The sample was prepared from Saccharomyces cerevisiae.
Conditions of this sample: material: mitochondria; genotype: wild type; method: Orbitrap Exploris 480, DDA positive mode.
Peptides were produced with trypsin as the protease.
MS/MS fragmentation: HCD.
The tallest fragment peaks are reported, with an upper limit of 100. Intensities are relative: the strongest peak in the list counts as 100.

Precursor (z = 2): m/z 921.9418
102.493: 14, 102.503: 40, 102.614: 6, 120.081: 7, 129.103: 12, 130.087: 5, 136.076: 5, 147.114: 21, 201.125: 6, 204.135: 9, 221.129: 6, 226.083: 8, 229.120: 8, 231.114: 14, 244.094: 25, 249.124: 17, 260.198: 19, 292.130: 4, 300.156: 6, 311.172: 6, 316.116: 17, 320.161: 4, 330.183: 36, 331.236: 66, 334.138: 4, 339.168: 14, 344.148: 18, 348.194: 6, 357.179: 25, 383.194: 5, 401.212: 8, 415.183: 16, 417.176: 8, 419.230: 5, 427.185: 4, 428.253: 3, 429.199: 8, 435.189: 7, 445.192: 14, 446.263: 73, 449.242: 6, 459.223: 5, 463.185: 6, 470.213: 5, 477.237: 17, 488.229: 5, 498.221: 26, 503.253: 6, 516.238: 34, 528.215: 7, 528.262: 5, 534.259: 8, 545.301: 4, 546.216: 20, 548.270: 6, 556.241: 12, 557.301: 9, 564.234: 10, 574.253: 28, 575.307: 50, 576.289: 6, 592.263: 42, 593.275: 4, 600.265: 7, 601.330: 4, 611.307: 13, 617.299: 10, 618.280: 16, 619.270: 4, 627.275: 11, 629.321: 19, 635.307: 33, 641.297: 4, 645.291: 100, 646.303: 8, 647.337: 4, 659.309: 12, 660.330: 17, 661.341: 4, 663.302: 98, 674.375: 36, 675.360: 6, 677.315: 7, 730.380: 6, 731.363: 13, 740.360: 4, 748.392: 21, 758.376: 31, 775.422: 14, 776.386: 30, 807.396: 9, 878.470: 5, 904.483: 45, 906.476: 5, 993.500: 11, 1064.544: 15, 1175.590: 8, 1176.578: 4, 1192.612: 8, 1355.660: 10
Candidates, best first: {"ENLMYQASVFNQDVGK": "very likely"}
Modifications: none
Intensity explained: 15%
Bond coverage: 11 of 15
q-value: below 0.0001
Protein: Mitochondrial-processing peptidase subunit alpha (MAS2, P11914)
Residues the ladder does not order: E1-N2, N11-V14
Labelled peaks: imm(F) (120.081) | y1-H2O (129.103) | y1-NH3 (130.087) | imm(Y) (136.076) | y1 (147.114) | y2 (204.135) | b2-H2O (226.083) | b2 (244.094) | b3-H2O (339.168) | b3 (357.179) | y4-NH3 (401.212) | b4-H2O (470.213) | b4 (488.229) | y6 (660.330) | y7 (807.396) | y8 (906.476) | y9 (993.500) | y10 (1064.544) | y11-NH3 (1175.590) | y11 (1192.612) | y12 (1355.660)